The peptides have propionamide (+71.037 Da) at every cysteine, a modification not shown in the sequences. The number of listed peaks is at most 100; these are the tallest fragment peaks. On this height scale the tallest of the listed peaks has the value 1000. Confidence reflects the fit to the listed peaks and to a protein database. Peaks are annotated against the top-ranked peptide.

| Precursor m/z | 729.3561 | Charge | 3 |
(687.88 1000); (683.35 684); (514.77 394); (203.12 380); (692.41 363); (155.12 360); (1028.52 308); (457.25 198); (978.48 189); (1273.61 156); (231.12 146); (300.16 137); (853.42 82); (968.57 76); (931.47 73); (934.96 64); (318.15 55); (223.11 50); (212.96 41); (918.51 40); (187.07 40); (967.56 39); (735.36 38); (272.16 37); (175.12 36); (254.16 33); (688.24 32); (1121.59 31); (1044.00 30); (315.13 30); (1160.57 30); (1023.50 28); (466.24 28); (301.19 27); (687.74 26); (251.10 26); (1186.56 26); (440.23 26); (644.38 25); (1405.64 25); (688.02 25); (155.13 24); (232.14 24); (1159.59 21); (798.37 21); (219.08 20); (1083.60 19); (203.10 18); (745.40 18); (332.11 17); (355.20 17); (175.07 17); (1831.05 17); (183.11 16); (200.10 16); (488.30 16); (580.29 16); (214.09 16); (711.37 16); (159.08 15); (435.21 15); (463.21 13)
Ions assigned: 175.12: y1, 203.12: a2, 219.08: internal MS, 223.11: internal SY-CO, 231.12: b2, 251.10: internal SY, 254.16: internal PR, 318.15: b3, 332.11: internal SED, 440.23: y4-NH3, 457.25: y4, 463.21: b4-H2O, 466.24: internal DPRP, 683.35: y6, 687.88: y12++, 692.41: internal PRPLLD, 745.40: y13++, 798.37: y7, 853.42: y15++, 934.96: y16++, 978.48: y17++, 1044.00: y18++, 1121.59: y10
Proposed peptide: VMSYSEDPRPLLDPEPGQR, almost certain
PTMs: none | Formula: C94H148N26O32S | Mass error: -0.4 ppm | Bonds covered: 11 of 18 | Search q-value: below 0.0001 | Organism: Bos taurus

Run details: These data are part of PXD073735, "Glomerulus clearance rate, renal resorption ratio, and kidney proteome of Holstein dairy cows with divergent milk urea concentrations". Origin (species): Bos taurus. Digest: trypsin. Tandem mass spectra were obtained on Q Exactive HF.